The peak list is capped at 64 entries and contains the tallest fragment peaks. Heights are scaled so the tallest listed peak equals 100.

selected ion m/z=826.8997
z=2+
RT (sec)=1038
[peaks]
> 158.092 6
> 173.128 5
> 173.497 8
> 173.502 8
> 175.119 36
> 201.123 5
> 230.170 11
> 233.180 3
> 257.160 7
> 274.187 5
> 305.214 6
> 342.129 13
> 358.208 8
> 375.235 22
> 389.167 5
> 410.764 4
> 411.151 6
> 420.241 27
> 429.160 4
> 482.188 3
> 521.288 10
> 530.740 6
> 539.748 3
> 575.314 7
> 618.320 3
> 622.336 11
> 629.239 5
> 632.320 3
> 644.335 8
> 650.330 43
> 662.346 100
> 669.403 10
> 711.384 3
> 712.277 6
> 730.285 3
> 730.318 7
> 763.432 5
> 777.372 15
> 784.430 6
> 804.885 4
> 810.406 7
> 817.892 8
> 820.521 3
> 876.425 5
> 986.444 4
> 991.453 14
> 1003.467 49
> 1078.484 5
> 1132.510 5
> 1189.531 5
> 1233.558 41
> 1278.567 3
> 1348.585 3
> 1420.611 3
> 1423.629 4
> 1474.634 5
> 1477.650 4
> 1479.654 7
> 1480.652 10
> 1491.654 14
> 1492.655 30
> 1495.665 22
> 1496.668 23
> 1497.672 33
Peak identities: 175.119 (y1+), 274.187 (y2+), 375.235 (y3+), 575.314 (y5+), 662.346 (y6+), 777.372 (y7+), 1003.467 (y9+), 1132.510 (y10+), 1233.558 (y11+), 420.241 (b1+), 521.288 (b2+), 650.330 (b3+), 876.425 (b5+), 991.453 (b6+), 1078.484 (b7+), 1278.567 (b9+), 158.092 (y1-NH3+), 257.160 (y2-NH3+), 358.208 (y3-NH3+), 644.335 (y6-H2O+), 986.444 (y9-NH3+), 632.320 (b3-H2O+), 622.336 (a3+), 817.892 (precursor-H2O++), 173.128 (internal-TV-CO), 201.123 (internal-TV), 342.129 (internal-PED), 389.167 (internal-SAET), 429.160 (internal-PEDS), 629.239 (internal-PEDSAE), 305.214 (intact tag)
Top candidate: (tmtpro)-DTEPEDSAETVR, 0.99
Mods: a TMTpro tag on the N-terminus
Theoretical neutral mass: 1651.7862 Da
Error: -0.8 ppm
Explained intensity: 64%
Backbone bonds with an ion: 9 of 11
Protein: Contactin-5 (Cntn5, P97527)
Position in protein: 916-927
Organism: Rattus norvegicus
Observed mass: 1651.785 Da
Order not shown by the fragments: P4-E5, A8-E9

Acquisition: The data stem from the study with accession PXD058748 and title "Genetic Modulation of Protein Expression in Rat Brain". Species sampled: Rattus norvegicus. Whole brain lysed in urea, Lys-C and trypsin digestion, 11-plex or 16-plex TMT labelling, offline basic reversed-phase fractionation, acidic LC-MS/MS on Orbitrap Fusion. Digestion enzyme: trypsin. The fragmentation method was HCD, and the measurements were made on Orbitrap Fusion.